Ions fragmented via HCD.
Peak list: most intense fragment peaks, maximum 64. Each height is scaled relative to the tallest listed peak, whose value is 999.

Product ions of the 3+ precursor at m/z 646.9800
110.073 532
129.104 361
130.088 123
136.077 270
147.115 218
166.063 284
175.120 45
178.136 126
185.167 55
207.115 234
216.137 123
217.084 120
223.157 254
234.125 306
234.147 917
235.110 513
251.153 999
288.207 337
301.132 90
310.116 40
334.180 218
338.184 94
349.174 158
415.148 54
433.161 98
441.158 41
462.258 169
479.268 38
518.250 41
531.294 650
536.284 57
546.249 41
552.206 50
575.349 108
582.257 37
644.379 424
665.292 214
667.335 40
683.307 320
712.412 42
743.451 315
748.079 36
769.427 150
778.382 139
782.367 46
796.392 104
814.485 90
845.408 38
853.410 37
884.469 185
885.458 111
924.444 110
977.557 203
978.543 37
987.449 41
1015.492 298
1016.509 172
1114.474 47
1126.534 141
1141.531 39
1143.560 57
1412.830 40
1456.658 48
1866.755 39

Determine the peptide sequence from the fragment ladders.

The precursor sits at m/z 646.9800 with charge 3+, so the neutral mass is 1937.918 Da.

y series (read from the C-terminus; start 19.018, water plus a proton):
y1 147.115: +128.097 = K
y2 234.147: +87.032 = S
y3 349.174: +115.027 = D
y4 462.258: +113.084 = L/I
y5 575.349: +113.091 = L/I
y6 712.412: +137.063 = H
y7 769.427: +57.015 = G
y8 884.469: +115.042 = D
y9 1015.492: +131.023 = M
y10 1143.560: +128.068 = Q
Last y -> MH+ (whole peptide): 795.37 = a gap, not read here

b series from the N-terminal end, starting value H+ (1.007):
b2 251.153: +250.146 = possibly H + L/I (order not shown)
b3 338.184: +87.031 = S
b5 582.257: +244.073 = possibly D + E, or M(+15.99) + P (order not shown)
b6 683.307: +101.050 = T
b7 796.392: +113.085 = L/I
b8 924.444: +128.052 = Q

Combined: [250.146]S[244.073]TLQMDGHLLDSK. These steps give only the mass of each gap. Each L may be isoleucine.

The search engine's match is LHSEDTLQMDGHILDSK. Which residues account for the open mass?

250.146 = LH (calculated 250.143)
244.073 = ED (calculated 244.070)
Peptide mass: 1937.915 Da (calculated).

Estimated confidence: very high, 99%
Fragment ions: 110.07 = immonium H | 129.10 = y1-H2O | 130.09 = y1-NH3 | 147.12 = y1 | 216.14 = y2-H2O | 217.08 = int SE | 223.16 = a2 | 234.15 = y2 | 251.15 = b2 | 310.12 = int DGH | 338.18 = b3 | 349.17 = y3 | 433.16 = int SEDT | 441.16 = int MDGH | 462.26 = y4 | 479.27 = int HILD | 575.35 = y5 | 582.26 = b5 | 665.29 = b6-H2O | 683.31 = b6 | 712.41 = y6 | 769.43 = y7 | 778.38 = b7-H2O | 796.39 = b7 | 853.41 = b15++ | 884.47 = y8 | 924.44 = b8 | 1015.49 = y9 | 1126.53 = y10-NH3 | 1143.56 = y10